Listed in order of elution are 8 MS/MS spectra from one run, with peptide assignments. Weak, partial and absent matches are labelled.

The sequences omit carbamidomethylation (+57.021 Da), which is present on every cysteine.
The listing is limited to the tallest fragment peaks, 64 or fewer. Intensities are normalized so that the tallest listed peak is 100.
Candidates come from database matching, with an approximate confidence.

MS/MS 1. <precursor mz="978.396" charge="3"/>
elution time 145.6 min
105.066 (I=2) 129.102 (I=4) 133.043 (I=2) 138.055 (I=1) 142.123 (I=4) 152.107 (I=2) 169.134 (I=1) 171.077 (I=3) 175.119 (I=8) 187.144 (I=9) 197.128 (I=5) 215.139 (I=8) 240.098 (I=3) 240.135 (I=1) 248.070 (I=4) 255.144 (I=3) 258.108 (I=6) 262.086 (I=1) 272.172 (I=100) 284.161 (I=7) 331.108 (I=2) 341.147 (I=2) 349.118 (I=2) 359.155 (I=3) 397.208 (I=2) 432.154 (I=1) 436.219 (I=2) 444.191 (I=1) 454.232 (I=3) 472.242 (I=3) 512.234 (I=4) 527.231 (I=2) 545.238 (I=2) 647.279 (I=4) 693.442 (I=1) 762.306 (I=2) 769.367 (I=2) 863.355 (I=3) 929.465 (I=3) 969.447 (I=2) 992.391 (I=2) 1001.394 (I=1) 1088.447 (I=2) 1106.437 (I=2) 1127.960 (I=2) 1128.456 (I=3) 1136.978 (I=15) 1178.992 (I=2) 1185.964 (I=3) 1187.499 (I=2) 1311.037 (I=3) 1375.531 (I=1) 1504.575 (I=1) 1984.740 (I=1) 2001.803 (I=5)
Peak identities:
175.119 → y1
272.172 → y2
647.279 → y5
762.306 → y6
863.355 → y7
992.391 → y8
1106.437 → y9
1185.964 → y20++
215.139 → b2
255.144 → y2-NH3
1375.531 → y12-H3PO4
1504.575 → y13-H3PO4
1136.978 → y20-H3PO4++
1187.499 → y21-H3PO4++
1311.037 → y23-H3PO4++
197.128 → b2-H2O
284.161 → b3-H2O
444.191 → b4-H2O
545.238 → b5-H2O
187.144 → a2
248.070 → SC internal
262.086 → CT internal
331.108 → TSC-H2O internal
349.118 → TSC internal
397.208 → PGLE internal
512.234 → PGLED internal
133.043 → imm(C(cam))
Top hit: LTSCTPGLEDEKEAS[Phospho]ENETDMEDPR
ID confidence: 99%

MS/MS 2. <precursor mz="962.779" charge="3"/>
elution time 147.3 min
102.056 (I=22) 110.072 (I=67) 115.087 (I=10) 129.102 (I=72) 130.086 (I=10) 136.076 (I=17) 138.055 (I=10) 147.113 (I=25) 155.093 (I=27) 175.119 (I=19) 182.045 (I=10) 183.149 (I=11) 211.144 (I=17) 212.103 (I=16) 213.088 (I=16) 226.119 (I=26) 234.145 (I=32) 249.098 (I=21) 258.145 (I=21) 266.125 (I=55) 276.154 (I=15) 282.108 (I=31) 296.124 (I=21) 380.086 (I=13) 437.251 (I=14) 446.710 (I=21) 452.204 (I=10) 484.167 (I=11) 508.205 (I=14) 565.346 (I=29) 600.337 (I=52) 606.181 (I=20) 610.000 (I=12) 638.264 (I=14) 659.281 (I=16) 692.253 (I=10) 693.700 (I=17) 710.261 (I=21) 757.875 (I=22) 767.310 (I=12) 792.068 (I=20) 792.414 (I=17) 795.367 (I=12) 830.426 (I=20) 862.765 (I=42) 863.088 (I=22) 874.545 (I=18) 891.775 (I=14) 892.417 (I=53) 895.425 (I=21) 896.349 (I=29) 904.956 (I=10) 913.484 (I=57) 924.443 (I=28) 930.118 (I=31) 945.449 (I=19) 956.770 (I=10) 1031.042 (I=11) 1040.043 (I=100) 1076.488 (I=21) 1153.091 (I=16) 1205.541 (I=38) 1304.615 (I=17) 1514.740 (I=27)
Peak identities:
147.113 → y1
276.154 → y2
600.337 → y5
830.426 → y7
945.449 → y8
1076.488 → y9
1205.541 → y10
1304.615 → y11
1514.740 → y13
757.875 → y13++
1040.043 → y18++
1153.091 → y20++
380.086 → b3
129.102 → y1-H2O
130.086 → y1-NH3
258.145 → y2-H2O
1031.042 → y18-H2O++
282.108 → b3-H3PO4
484.167 → b5-H3PO4
710.261 → b7-H3PO4
792.414 → b15-H3PO4++
930.118 → prec-H3PO4+++
956.770 → prec-H2O+++
437.251 → PPNK internal
565.346 → PPNKK internal
102.056 → imm(E)
Top hit: DS[Phospho]PDSPEPPNKKPLVEMDETPQVEK
ID confidence: 55%
Runners-up: DSPDS[Phospho]PEPPNKKPLVEMDETPQVEK, 45%
The peaks do not settle the modification site.

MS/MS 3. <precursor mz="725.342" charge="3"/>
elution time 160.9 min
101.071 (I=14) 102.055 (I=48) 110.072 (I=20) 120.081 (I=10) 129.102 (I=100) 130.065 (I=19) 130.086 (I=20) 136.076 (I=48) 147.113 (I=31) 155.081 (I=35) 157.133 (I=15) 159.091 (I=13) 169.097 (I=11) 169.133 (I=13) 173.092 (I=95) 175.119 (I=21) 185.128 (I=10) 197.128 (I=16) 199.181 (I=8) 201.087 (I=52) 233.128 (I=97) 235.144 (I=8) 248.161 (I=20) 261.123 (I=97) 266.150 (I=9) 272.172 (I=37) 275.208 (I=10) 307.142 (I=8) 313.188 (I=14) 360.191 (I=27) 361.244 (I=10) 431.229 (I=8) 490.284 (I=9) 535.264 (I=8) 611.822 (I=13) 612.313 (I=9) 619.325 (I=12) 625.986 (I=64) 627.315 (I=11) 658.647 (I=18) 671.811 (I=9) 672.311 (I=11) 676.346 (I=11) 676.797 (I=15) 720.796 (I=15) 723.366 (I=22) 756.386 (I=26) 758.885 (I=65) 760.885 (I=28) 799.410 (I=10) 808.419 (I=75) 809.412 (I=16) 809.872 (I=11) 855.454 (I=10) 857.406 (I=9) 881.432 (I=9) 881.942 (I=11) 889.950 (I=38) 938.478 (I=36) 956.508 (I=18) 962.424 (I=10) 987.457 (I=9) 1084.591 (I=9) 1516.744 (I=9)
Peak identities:
147.113 → y1
248.161 → y2
361.244 → y3
490.284 → y4
619.325 → y5
756.386 → y6
855.454 → y7
956.508 → y8
1084.591 → y9
857.406 → y14++
987.457 → y16++
658.647 → y16+++
201.087 → b2
129.102 → y1-H2O
130.086 → y1-NH3
938.478 → y8-H2O
723.366 → y12-H3PO4++
1516.744 → y13-H3PO4
758.885 → y13-H3PO4++
808.419 → y14-H3PO4++
889.950 → y15-H3PO4++
173.092 → a2
233.128 → PY-CO internal
261.123 → PY internal
360.191 → PYV internal
431.229 → PYVA internal
102.055 → imm(E)
110.072 → imm(H)
136.076 → imm(Y)
Top hit: AEPYVAS[Phospho]EYKTVHEELTK
ID confidence: 99%

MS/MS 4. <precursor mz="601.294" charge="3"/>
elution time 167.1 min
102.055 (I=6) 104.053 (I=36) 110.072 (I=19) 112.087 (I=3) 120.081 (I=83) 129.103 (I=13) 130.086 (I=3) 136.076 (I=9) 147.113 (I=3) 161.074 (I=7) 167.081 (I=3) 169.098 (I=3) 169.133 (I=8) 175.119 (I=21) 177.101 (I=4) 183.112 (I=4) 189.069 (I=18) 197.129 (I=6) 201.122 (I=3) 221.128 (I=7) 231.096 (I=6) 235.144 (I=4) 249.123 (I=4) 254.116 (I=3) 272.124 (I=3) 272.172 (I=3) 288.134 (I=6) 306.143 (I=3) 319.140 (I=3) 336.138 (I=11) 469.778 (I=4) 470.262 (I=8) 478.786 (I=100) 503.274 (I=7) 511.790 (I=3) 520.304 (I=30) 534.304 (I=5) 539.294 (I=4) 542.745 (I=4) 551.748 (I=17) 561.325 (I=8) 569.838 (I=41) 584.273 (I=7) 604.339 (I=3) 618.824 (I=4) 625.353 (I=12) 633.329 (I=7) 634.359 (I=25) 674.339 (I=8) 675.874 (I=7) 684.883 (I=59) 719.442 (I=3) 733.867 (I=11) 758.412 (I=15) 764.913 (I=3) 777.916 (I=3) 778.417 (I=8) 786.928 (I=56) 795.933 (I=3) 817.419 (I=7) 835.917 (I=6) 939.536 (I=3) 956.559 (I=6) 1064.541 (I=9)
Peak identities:
175.119 → y1
956.559 → y9
478.786 → y9++
618.824 → y11++
733.867 → y13++
835.917 → y15++
189.069 → b2
336.138 → b3
939.536 → y9-NH3
469.778 → y9-H2O++
520.304 → y10-H3PO4++
569.838 → y11-H3PO4++
634.359 → y12-H3PO4++
674.339 → y12-H2O++
684.883 → y13-H3PO4++
758.412 → y14-H3PO4++
786.928 → y15-H3PO4++
161.074 → a2
169.133 → PV-CO internal
183.112 → VT-H2O internal
197.129 → PV internal
201.122 → VT internal
221.128 → FT-CO internal
231.096 → TE internal
249.123 → FT internal
288.134 → GFT-H2O internal
306.143 → GFT internal
102.055 → imm(E)
104.053 → imm(M)
112.087 → imm(R-NH3)
120.081 → imm(F)
Top hit: MGFTEVT[Phospho]PVTGASLRR
ID confidence: 99%

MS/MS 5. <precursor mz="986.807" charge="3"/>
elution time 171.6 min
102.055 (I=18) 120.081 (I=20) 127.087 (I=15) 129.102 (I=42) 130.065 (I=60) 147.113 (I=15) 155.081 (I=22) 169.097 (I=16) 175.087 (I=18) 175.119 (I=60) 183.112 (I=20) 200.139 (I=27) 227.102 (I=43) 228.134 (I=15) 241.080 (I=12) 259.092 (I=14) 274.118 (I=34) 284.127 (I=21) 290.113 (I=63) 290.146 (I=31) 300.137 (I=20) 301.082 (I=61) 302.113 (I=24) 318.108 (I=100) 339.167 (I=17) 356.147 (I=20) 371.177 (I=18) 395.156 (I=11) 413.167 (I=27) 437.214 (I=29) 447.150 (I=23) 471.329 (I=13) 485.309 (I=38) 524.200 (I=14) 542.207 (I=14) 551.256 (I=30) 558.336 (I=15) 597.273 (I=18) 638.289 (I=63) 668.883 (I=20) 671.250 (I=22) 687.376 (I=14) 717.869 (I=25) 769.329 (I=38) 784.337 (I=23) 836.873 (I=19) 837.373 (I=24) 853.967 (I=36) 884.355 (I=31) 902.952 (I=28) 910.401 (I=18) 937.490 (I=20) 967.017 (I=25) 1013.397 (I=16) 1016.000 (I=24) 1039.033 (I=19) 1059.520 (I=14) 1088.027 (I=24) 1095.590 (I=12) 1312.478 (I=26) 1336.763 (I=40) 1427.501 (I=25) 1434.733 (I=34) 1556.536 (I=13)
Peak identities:
147.113 → y1
485.309 → y4
1434.733 → y13
717.869 → y13++
902.952 → y17++
1016.000 → y19++
1059.520 → y20++
1088.027 → y21++
155.081 → b2
284.127 → b3
413.167 → b4
542.207 → b5
671.250 → b6
784.337 → b7
129.102 → y1-H2O
1336.763 → y13-H3PO4
668.883 → y13-H3PO4++
853.967 → y17-H3PO4++
967.017 → y19-H3PO4++
1039.033 → y21-H3PO4++
1095.590 → y22-H3PO4++
395.156 → b4-H2O
524.200 → b5-H2O
127.087 → a2
300.137 → PMA internal
356.147 → PEE internal
371.177 → PMAA internal
597.273 → PEPMAA internal
102.055 → imm(E)
Top hit: GPEEEEIGSPEPMAAPASASQKLS[Phospho]PLQK
ID confidence: 70%
Runners-up: GPEEEEIGSPEPMAAPASAS[Phospho]QKLSPLQK, 10%; GPEEEEIGSPEPMAAPAS[Phospho]ASQKLSPLQK, 5%
The peaks do not settle the modification site.

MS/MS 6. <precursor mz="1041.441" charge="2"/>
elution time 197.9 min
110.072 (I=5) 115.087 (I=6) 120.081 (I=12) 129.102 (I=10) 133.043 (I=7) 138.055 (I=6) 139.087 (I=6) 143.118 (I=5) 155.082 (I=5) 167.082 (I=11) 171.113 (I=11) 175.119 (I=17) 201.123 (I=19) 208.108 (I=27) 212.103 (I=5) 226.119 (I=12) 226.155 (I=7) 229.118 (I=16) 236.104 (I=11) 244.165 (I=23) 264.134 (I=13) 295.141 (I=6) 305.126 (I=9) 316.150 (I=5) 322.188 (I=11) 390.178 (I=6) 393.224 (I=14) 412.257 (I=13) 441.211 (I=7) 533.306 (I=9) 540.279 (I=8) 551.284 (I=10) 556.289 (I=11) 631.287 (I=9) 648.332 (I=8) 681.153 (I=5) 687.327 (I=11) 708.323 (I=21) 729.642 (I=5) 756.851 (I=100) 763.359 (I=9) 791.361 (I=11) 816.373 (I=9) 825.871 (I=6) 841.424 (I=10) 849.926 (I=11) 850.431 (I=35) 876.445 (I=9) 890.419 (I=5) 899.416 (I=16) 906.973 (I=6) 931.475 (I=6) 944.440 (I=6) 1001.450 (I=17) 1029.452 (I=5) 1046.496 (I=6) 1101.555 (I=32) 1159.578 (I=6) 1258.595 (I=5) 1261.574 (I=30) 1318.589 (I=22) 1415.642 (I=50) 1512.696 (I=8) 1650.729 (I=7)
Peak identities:
175.119 → y1
322.188 → y2
393.224 → y3
556.289 → y4
687.327 → y5
816.373 → y6
1001.450 → y8
1261.574 → y10
631.287 → y10++
1318.589 → y11
1415.642 → y12
708.323 → y12++
1512.696 → y13
756.851 → y13++
229.118 → b2
316.150 → b3
791.361 → y14-H3PO4++
201.123 → a2
155.082 → PG internal
120.081 → imm(F)
Top hit: DLSSS[Phospho]PPGPYGQEMYAFR
ID confidence: 90%
Runners-up: DLSS[Phospho]SPPGPYGQEMYAFR, 5%
The peaks do not settle the modification site.

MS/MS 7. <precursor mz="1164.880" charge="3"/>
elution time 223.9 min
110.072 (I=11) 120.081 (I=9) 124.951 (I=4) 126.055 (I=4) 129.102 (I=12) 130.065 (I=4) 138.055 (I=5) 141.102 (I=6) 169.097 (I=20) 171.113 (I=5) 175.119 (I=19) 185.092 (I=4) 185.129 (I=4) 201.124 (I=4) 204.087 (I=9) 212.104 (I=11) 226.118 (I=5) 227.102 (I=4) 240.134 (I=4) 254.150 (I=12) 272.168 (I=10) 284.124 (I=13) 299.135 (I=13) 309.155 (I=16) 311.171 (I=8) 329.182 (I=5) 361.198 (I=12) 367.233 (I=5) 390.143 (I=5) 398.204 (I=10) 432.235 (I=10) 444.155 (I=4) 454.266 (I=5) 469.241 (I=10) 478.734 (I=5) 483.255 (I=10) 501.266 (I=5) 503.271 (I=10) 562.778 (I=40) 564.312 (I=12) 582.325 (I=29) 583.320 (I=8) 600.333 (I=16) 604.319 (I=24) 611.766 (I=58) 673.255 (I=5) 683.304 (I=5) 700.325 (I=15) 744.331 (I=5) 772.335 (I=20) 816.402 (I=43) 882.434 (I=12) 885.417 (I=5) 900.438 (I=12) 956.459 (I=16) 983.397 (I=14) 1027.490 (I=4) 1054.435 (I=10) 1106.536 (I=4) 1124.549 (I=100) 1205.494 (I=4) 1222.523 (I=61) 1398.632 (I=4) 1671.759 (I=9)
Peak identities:
175.119 → y1
361.198 → y2
432.235 → y3
503.271 → y4
604.319 → y5
816.402 → y7
983.397 → y8
1054.435 → y9
1222.523 → y11
611.766 → y11++
185.129 → b2
501.266 → b5
600.333 → b6
885.417 → y8-H3PO4
956.459 → y9-H3PO4
478.734 → y9-H3PO4++
1027.490 → y10-H3PO4
1124.549 → y11-H3PO4
1205.494 → y11-NH3
562.778 → y11-H3PO4++
254.150 → b3-H2O
483.255 → b5-H2O
582.325 → b6-H2O
141.102 → PA-CO internal
169.097 → PA internal
171.113 → AV internal
185.092 → PS internal
201.124 → LS internal
240.134 → PAA internal
284.124 → PAD internal
311.171 → LSQ-H2O internal
329.182 → LSQ internal
390.143 → CTGA internal
444.155 → PADC internal
Top hit: ALSQTVPSSGTNGVSLPADCTGAVPAAS[Phospho]PDTAAWR
ID confidence: 90%

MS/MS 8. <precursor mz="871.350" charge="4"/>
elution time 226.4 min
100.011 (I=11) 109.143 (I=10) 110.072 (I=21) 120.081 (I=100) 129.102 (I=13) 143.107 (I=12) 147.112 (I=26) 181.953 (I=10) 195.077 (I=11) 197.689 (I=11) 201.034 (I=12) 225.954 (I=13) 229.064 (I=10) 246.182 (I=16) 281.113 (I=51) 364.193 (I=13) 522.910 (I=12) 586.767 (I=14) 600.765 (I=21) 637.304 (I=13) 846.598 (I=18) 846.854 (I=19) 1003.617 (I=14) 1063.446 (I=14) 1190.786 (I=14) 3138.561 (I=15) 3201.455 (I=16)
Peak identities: -
Top hit: no confident match

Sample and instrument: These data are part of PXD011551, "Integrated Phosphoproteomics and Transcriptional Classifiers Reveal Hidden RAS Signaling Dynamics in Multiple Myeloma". Taxonomy: Homo sapiens. Recorded for this sample: health: multiple myeloma; strain: MM.1S; extract: phosphopeptide enrichment (Fe3+-IMAC). Peptides were produced with trypsin as the protease. These are HCD spectra acquired on Q Exactive Plus.